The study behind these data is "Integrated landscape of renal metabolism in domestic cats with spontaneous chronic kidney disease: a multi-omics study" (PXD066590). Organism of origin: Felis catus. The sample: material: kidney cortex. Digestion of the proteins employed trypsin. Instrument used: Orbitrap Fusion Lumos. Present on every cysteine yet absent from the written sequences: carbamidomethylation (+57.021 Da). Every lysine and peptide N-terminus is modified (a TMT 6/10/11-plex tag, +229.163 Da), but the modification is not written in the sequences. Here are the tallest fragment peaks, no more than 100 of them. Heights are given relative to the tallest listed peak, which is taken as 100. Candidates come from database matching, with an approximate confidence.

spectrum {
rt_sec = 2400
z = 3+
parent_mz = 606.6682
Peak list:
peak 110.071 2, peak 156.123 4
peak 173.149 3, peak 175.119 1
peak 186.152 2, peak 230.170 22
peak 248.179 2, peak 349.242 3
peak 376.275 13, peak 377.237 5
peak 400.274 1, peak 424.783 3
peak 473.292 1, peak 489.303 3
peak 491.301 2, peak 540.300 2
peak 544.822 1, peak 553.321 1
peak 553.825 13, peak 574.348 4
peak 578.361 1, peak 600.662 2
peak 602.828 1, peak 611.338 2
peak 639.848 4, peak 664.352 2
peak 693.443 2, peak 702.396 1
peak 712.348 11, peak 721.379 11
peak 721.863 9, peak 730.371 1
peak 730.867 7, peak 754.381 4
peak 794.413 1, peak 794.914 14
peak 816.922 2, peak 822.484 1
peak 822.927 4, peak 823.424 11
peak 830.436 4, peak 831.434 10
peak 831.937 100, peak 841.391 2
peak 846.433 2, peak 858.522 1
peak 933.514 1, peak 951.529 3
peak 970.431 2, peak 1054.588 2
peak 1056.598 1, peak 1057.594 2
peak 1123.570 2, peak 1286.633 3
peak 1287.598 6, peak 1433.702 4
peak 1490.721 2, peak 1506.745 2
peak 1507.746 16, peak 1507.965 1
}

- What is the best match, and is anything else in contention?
  FYGDQ(+0.98)EKDK [confident]

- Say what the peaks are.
  376.28	y1+ +K
491.30	y2+ +D
424.78	y3++ +K
489.30	y4++ +E
553.83	y5++ +Q(+0.98)
611.34	y6++ +D
639.85	y7++ +G
721.38	y8++ +Y
377.24	b1+ +F
540.30	b2+ +Y
712.35	b4+ +GD
841.39	b5+ +Q(+0.98)
970.43	b6+ +E
664.35	b7++ +K
721.86	b8++ +D
473.29	y2-H2O+
544.82	y5-H2O++
602.83	y6-NH3++
349.24	a1+
600.66	precursor-H2O+++
230.17	intact tag

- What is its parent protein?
  Calreticulin (CALR, A0ABI8ARZ6), residues 56 to 64.

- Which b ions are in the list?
  b1, b2, b4, b5, b6, b7 and b8.